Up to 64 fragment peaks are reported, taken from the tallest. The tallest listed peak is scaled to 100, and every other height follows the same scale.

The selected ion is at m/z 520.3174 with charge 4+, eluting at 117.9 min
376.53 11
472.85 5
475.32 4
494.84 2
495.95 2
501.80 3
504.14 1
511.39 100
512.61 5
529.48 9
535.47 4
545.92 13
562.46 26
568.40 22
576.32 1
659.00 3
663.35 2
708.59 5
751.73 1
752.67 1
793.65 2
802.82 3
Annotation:
376.53 y1 +K(tmt)
475.32 y2 +V
545.92 b5++
659.00 b7++ +PE
708.59 b8++ +V
Peptide call: (tmt)-DLFQK(tmt)PEVSTVK(tmt) [high]
Precursor mass error: +0.6 ppm; Cleavages seen: 5 of 11; Observed mass: 2077.240 Da; Stretches of unproven order: D1-K5, P6-E7, S9-T10

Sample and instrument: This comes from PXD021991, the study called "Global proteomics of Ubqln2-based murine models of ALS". The study covers Homo sapiens and Mus musculus. Digest: trypsin. Peptide fragmentation: CID. MS2 resolution: low (0.5 m/z tolerance).